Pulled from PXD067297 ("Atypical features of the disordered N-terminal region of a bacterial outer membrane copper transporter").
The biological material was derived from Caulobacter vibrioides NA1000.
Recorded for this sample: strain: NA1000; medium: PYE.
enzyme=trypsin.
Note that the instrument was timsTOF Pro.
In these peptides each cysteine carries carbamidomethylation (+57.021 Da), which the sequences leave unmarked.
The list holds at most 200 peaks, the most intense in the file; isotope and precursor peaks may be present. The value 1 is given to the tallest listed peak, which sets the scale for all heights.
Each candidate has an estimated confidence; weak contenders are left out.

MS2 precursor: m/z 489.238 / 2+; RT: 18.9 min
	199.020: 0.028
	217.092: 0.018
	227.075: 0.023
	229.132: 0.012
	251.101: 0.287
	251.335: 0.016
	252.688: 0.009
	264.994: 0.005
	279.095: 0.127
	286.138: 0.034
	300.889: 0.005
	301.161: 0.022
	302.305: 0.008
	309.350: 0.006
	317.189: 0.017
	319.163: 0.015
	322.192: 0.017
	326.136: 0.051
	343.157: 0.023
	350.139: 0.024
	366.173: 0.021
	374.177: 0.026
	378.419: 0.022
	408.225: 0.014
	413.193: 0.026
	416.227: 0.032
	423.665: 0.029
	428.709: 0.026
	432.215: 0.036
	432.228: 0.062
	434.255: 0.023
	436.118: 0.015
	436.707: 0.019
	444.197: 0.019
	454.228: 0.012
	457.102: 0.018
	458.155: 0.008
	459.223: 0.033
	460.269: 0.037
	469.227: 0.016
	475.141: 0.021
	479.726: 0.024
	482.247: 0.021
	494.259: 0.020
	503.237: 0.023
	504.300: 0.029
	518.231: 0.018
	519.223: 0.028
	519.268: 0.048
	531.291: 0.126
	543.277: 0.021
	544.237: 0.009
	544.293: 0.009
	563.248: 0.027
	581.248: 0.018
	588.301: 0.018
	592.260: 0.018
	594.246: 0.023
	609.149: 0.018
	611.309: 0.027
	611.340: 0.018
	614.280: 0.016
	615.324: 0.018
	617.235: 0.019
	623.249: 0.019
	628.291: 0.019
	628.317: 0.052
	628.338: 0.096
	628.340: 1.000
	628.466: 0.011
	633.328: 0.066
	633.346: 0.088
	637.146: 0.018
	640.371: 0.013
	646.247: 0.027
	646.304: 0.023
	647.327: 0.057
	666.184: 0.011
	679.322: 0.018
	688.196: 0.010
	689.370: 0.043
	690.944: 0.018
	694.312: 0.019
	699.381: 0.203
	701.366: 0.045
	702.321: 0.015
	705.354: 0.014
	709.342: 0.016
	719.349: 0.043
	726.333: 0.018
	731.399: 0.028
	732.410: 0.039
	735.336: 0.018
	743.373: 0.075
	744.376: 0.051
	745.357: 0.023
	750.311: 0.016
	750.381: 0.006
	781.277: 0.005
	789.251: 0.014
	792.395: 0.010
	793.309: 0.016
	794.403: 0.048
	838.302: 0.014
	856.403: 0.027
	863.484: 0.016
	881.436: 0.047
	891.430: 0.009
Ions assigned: y3 = 317.19, y4 = 432.22, y5 = 531.29, y6 = 628.34, y7 = 699.38, b2 = 279.10, b3 = 350.14, y2-NH3 = 229.13, y6-NH3 = 611.31, a2 = 251.10, int. VDA = 286.14, int. PVDAA = 454.23
Match: DYAPVDAAR, likely, 65%; DYAPVGEAR, unlikely, 30%
Measured neutral mass: 976.461 Da